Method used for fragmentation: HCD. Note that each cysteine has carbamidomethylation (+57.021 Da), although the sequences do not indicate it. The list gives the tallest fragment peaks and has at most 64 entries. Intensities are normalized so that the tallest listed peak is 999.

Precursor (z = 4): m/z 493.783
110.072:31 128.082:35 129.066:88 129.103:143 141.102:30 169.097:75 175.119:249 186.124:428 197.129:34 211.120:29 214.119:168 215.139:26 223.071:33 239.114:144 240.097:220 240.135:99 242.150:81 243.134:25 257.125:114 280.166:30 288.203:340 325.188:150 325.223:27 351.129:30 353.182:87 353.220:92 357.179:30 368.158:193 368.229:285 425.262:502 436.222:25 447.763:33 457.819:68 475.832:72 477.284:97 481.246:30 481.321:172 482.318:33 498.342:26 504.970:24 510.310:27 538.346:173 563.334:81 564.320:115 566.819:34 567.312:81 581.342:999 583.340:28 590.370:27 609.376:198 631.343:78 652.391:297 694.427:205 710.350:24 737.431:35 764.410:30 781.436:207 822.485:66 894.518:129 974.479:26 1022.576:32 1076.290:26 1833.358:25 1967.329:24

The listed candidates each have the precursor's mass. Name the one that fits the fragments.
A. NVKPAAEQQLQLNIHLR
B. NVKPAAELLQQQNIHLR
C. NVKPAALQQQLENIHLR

NVKPAALQQQLENIHLR, candidate C. Matched b and y ions stand at 8 for A, 8 for B and 14 for C.

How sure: very strong
What each peak is:
175.12	y1
288.20	y2
425.26	y3
538.35	y4
652.39	y5
781.44	y6
894.52	y7
447.76	y7 2+
1022.58	y8
214.12	b2
510.31	b5
581.34	b6
694.43	b7
822.49	b8
764.41	y6-NH3
566.82	y9-H2O 2+
567.31	y9-NH3 2+
631.34	y10-NH3 2+
325.19	b3-NH3
563.33	b6-H2O
564.32	b6-NH3
186.12	a2
141.10	internal PA-CO
169.10	internal PA
215.14	internal LE-CO
240.14	internal PAA
242.15	internal LQ
243.13	internal LE
257.13	internal QQ
325.22	internal VKP
353.22	internal PAAL
357.18	internal LEN
368.23	internal KPAA
110.07	imm(H)